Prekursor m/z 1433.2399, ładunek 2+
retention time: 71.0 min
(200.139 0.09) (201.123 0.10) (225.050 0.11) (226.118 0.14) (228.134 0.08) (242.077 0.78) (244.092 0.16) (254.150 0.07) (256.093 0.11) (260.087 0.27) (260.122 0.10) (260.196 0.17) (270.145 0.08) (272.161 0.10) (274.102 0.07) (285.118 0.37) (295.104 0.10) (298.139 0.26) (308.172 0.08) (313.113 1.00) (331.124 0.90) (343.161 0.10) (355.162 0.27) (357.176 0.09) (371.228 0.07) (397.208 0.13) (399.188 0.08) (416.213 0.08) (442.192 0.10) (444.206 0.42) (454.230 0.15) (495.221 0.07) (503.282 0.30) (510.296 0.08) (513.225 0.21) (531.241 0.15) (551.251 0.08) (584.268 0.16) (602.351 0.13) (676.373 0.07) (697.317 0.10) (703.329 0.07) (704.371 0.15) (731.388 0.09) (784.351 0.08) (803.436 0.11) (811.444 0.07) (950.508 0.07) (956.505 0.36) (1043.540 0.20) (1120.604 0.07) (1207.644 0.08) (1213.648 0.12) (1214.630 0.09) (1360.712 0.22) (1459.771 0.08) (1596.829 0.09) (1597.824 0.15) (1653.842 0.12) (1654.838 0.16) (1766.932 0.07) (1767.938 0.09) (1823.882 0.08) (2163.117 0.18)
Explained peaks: 260.196 -> y2+; 503.282 -> y4+; 602.351 -> y5+; 731.388 -> y6+; 956.505 -> y8+; 1043.540 -> y9+; 1213.648 -> y11+; 1360.712 -> y12+; 1459.771 -> y13+; 1596.829 -> y14+; 1653.842 -> y15+; 1766.932 -> y16+; 2163.117 -> y20+; 260.087 -> b2+; 331.124 -> b3+; 444.206 -> b4+; 531.241 -> b5+; 703.329 -> b7+; 371.228 -> y3-H2O+; 242.077 -> b2-H2O+; 313.113 -> b3-H2O+; 513.225 -> b5-H2O+; 584.268 -> b6-H2O+; 416.213 -> a4+; 201.123 -> internal IS; 226.118 -> internal PQ; 244.092 -> internal NE; 254.150 -> internal SAI-H2O; 260.122 -> internal SAT; 270.145 -> internal ATP; 272.161 -> internal SAI; 298.139 -> internal PAE; 308.172 -> internal LGH; 343.161 -> internal EVN; 355.162 -> internal PQE; 357.176 -> internal QEV; 397.208 -> internal PAEV; 399.188 -> internal TPAE; 442.192 -> internal SPQE; 454.230 -> internal PQEV; 697.317 -> internal PQEVNE; 1597.824 -> y14+ isotope; 1654.838 -> y15+ isotope; 1767.938 -> y16+ isotope
Hits:
* [Carbamidomethyl]-DSAISATPAEVLGHVFGLSPQEVNELK - fair, 75%
Neutral mass: 2864.465 Da

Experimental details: Proteins were cut into peptides with trypsin. The fragments were produced by HCD.